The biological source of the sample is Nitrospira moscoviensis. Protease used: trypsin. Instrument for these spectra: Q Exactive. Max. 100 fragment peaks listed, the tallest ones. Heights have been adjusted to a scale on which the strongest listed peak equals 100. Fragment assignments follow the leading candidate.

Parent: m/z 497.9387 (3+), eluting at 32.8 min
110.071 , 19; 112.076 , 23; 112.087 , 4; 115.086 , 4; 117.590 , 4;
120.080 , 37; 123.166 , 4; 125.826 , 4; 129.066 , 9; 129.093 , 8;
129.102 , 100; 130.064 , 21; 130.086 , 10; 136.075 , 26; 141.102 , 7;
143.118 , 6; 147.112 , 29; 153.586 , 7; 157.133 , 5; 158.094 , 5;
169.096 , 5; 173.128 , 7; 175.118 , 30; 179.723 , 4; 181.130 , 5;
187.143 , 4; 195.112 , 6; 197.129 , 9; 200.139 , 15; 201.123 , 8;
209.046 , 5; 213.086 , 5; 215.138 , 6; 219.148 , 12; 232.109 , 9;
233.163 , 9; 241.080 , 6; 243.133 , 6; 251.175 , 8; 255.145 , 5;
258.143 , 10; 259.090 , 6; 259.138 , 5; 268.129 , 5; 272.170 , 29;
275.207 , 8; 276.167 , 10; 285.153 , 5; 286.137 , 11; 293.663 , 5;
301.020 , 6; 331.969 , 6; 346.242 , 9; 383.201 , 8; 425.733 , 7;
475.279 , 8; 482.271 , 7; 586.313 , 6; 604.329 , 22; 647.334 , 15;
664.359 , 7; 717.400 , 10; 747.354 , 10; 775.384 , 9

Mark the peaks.
imm(F) 120.08
y1-H2O 129.10
y1-NH3 130.09
y1 147.11
b2-NH3 259.14
y2 275.21
b2 276.17
y5-H2O++ 293.66
y3 346.24
y4 475.28
y5-H2O 586.31
y5 604.33
b5 647.33
b11-H2O++ 664.36
y6 717.40
b6 775.38

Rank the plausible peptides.
KFLEEQIEEAKK
Confidence in the match: 99%

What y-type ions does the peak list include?
y1, y2, y3, y4, y5 and y6.

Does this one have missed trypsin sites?
No cut occurred after K1 and K11, so the count is 2.

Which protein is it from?
Isocitrate dehydrogenase [NADP] (idh, A0A0K2G8E9), residues 235 to 246.

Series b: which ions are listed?
b2, b5 and b6.